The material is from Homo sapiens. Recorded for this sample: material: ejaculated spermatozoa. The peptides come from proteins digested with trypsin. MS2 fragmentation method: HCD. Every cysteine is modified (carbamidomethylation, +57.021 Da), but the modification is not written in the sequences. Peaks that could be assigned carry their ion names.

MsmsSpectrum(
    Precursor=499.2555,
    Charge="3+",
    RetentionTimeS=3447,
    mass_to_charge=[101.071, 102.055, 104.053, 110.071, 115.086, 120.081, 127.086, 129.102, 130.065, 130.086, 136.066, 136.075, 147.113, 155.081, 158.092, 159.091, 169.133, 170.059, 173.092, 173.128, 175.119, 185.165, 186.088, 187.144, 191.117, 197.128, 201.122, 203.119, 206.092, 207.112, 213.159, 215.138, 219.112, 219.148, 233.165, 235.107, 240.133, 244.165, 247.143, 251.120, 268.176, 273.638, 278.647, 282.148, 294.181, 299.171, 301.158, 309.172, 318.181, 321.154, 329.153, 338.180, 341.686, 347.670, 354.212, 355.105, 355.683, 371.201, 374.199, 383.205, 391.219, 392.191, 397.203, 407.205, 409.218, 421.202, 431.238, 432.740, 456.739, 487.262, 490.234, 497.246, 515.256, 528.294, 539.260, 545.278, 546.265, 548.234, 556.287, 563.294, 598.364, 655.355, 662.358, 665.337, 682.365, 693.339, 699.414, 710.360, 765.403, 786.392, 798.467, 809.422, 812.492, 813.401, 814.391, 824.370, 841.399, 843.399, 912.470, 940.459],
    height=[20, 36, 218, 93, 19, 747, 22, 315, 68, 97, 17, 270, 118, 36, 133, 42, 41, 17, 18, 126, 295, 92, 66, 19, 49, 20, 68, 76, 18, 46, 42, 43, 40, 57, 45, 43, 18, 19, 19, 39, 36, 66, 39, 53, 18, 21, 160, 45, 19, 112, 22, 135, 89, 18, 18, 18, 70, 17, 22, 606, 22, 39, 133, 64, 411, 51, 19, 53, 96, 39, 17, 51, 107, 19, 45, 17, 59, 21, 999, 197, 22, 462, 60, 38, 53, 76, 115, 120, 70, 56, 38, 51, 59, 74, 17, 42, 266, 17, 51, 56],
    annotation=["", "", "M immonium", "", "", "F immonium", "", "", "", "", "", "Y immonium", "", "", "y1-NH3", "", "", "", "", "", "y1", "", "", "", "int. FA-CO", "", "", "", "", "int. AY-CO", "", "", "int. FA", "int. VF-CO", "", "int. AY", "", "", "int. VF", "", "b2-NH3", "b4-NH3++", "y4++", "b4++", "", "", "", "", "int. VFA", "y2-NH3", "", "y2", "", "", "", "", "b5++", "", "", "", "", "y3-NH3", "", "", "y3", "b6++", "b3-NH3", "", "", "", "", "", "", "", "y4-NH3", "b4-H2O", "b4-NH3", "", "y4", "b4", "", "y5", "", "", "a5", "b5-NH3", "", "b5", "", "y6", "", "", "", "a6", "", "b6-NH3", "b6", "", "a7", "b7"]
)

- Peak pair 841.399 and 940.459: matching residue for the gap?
  Gap of 99.060 observed, consistent with residue mass 99.068 for valine (V).

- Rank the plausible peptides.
  KRYDFMVFAYR
ID confidence: almost certain

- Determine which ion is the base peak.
  The peak at m/z 556.287 is the ion y4, which here means the last 4 residues (FAYR), charge 1+.

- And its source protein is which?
  Zona pellucida-binding protein 2 (ZPBP2, Q6X784), residues 128 to 138.

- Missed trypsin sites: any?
  It contains 2, located after K1 and R2.

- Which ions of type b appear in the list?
  b4, b5, b6 and b7.